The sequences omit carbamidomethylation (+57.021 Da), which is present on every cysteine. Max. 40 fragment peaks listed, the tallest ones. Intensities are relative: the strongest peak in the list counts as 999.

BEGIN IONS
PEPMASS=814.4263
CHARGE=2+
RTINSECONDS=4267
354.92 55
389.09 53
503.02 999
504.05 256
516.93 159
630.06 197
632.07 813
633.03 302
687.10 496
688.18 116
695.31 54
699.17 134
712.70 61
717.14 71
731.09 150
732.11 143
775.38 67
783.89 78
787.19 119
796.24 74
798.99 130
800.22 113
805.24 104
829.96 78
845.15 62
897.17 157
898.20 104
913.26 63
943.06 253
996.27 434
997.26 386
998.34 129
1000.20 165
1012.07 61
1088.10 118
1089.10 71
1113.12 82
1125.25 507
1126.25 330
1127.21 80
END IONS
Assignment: AIEILDELVEPGSDK - very likely
PTMs: none | Chemical formula: C71H118N16O27 | Explained intensity: 53% | Bonds covered: 3 of 14 | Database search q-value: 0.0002 | Order not shown by the fragments: A1-L8, P11-K15
Fragment assignments: 503.02 y5; 632.07 y6; 731.09 y7; 897.17 b8; 996.27 b9; 1125.25 b10; 805.24 p-H2O^2+; 504.05 y5 iso1; 633.03 y6 iso1; 898.20 b8 iso1; 1126.25 b10 iso1

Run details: Digest: trypsin. Fragmentation = CID. Fragment m/z values are accurate only to about 0.5.